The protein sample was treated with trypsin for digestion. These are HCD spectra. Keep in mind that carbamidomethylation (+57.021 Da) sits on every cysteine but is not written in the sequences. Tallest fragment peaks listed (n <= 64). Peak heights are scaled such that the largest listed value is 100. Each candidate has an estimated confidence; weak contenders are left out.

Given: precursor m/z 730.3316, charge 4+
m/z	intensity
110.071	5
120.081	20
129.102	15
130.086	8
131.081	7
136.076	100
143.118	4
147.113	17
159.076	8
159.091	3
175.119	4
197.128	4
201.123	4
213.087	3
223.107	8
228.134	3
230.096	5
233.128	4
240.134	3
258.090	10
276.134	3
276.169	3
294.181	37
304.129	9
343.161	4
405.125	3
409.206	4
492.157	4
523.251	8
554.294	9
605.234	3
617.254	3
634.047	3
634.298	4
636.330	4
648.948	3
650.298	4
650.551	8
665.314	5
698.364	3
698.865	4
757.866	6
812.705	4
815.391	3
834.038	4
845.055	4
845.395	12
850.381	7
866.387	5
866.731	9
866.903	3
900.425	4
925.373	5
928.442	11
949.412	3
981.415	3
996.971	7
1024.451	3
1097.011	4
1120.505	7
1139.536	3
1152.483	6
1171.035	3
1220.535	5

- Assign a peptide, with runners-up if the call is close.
  ASYPCM[Oxidation]SLHGGIDQYDRDSIINDFK
Match probability: 99%
Other candidates: none in contention

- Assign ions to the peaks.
  Imm-H at 110.071, Imm-F at 120.081, y(1)-H2O at 129.102, y(1)-NH3 at 130.086, a(2) at 131.081, Imm-Y at 136.076, y(1) at 147.113, b(2) at 159.076, int. SL at 201.123, int. IN at 228.134, int. PC-CO at 230.096, int. PC at 258.090, y(2)-H2O at 276.169, y(2) at 294.181, b(3)-H2O at 304.129, int. IND at 343.161, int. PCM[Oxidation] at 405.125, y(3) at 409.206, int. PCM[Oxidation]S at 492.157, y(4) at 523.251, y(9)++ at 554.294, y(5) at 636.330, y(21)+++ at 834.038, y(22)+++ at 866.387, y(16)++ at 928.442, y(17)++ at 996.971

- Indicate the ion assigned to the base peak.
  The peak at m/z 136.076 is the ion Imm-Y, which here means the immonium ion of tyrosine.

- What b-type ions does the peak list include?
  b2.

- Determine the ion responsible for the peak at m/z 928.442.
  You are looking at y(16)++ at m/z 928.442, which corresponds to the last 16 residues (GGIDQYDRDSIINDFK), charge 2+.